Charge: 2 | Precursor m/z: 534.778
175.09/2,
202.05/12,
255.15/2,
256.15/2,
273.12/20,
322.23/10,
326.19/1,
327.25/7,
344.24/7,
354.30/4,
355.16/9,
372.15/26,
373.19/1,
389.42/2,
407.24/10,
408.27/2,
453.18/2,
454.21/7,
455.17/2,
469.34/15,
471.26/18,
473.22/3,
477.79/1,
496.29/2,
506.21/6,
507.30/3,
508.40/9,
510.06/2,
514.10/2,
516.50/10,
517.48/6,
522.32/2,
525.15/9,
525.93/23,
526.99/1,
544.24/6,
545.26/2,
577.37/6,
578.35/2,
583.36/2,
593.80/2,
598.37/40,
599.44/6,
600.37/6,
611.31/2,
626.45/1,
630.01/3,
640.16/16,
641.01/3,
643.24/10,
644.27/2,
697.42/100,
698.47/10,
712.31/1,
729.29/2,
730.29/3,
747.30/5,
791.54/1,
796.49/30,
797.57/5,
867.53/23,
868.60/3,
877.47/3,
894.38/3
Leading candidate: SNAVVEFFR
Reliability: very high, 98%
PTMs: none
Calculated mass: 1067.5400 Da
Share of listed intensity explained: 73%
Bonds covered: 7 of 8
Matched peaks:
b2: 202.05
b3-H2O: 255.15
b3: 273.12
y2: 322.23
a4: 344.24
b4-H2O: 354.30
b4-NH3: 355.16
b4: 372.15
b4+i: 373.19
b5-NH3: 454.21
b5-NH3+i: 455.17
y3: 469.34
b5: 471.26
precursor-H2O²⁺: 525.93
b6-NH3: 583.36
y4: 598.37
y4+i: 599.44
b6: 600.37
y5: 697.42
y5+i: 698.47
b7-NH3: 730.29
b7: 747.30
y6: 796.49
y6+i: 797.57
y7: 867.53
y7+i: 868.60
b8-NH3: 877.47
b8: 894.38

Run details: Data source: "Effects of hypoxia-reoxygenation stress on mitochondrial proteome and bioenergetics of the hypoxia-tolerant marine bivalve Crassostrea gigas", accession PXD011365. This sample is of Magallana gigas origin. Digestion: trypsin. Fragmentation mode: CID. Fragment m/z values are accurate only to about 0.5.